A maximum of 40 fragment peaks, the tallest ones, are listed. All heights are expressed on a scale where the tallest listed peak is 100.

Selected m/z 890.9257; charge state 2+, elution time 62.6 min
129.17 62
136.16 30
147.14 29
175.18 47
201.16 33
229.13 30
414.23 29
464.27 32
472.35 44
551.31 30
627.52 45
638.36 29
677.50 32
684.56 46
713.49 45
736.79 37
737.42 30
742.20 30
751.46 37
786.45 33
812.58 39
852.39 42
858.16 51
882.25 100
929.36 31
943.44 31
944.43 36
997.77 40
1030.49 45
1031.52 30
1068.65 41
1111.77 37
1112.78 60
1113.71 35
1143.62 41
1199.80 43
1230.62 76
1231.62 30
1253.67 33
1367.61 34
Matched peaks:
882.25	p-H2O++
1230.62	y11
175.18	y1
684.56	y12++
1030.49	y9
472.35	y8++
1143.62	y10
751.46	b7
1367.61	y12
943.44	y8
1231.62	y11 isotope
551.31	b5
136.16	imm Y
1031.52	y9 isotope
414.23	b4
638.36	b6
Candidate sequences:
  [Acetyl]-ATQAHSLSYAGCNFLR, probability 90%
Mods: acetylation on the N-terminus
Chemical formula: C77H117N23O24S
Share of listed intensity explained: 42%
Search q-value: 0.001
Source protein: RNA 3'-terminal phosphate cyclase-like protein (Rcl1, Q9JJT0)
Observed mass: 1779.837 Da
Order not fixed by the main ion series: A1-A4, Y9-L15

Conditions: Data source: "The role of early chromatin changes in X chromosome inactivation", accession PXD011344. The sample is from Mus musculus. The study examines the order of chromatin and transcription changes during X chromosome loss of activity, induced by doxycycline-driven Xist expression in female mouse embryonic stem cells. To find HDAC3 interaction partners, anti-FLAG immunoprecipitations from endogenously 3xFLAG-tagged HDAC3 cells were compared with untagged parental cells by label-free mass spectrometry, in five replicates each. Nuclear extracts, anti-FLAG M2 magnetic bead IP, on-bead trypsin/LysC digestion, C18 StageTip desalting; nano-LC on 50 cm C18 column, 100 min gradient, Orbitrap Fusion with HCD fragmentation and ion trap MS2; label-free quantification. The sample: strain: TX1072 female embryonic stem cell line or derived clone; material: embryonic stem cell nuclear extract; extract: anti-FLAG immunoprecipitation, on-bead digest. The digesting enzyme was trypsin. The fragmentation method was HCD, and the measurements were made on Orbitrap Fusion. Fragment m/z values are accurate only to about 0.5.